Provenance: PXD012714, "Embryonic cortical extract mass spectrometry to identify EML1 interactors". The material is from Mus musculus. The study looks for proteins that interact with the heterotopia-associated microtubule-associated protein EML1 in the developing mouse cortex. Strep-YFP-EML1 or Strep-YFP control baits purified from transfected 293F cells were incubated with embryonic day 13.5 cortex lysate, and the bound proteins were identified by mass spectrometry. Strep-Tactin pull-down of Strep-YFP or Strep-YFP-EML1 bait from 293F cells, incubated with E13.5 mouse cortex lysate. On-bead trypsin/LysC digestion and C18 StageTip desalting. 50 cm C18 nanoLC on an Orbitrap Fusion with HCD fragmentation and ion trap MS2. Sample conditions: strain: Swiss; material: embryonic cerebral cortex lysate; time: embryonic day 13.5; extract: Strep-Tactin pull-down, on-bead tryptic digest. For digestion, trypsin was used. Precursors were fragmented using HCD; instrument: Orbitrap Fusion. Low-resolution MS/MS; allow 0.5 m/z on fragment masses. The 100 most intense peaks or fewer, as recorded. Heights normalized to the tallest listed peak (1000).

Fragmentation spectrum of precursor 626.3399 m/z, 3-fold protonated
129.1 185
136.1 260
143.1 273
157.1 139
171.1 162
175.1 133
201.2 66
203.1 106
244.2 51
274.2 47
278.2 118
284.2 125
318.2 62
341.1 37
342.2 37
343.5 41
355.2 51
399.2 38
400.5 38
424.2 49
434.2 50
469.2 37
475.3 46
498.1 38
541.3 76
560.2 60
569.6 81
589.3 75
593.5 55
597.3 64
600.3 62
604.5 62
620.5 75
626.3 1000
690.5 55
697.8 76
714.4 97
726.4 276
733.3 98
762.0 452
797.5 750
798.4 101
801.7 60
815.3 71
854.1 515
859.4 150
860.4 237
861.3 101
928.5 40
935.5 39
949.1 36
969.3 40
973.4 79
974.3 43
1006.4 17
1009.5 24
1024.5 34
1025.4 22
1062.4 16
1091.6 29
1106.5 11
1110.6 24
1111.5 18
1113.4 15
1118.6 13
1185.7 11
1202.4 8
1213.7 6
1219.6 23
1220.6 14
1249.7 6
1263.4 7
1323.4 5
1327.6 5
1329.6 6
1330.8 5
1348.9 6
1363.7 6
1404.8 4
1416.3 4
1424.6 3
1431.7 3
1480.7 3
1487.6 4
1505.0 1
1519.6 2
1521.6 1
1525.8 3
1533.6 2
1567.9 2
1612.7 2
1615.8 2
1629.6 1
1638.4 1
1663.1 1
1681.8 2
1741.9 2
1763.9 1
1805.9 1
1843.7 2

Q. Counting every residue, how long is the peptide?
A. A total of 17 residues.

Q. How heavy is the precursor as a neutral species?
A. 1875.998 Da [(m/z − 1.00728) × 3].

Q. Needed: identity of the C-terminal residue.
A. Lysine [K].

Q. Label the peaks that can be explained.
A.
mz,ion
597.3,y(4)
399.2,y(6)++
1110.6,y(9)
762.0,y(13)++
854.1,y(15)++
171.1,b(2)
284.2,b(3)
355.2,b(4)
1009.5,b(10)
129.1,y(1)-H2O
593.5,b(7)-H2O
143.1,a(2)
726.4,y(5) or y(12)++
797.5,y(6) or y(14)++
620.5,prec-H2O+++
136.1,immonium Y
1111.5,y(9) isotope

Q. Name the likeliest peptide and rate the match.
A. GILAAANRLEAAEMYRK
Estimated confidence: 99%

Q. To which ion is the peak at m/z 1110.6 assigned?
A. Assignment for m/z 1110.6: y(9), i.e. the last 9 residues (LEAAEMYRK), charge 1+.

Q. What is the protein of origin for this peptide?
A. Uridine 5'-monophosphate synthase (Umps, P13439), residues 452 to 468.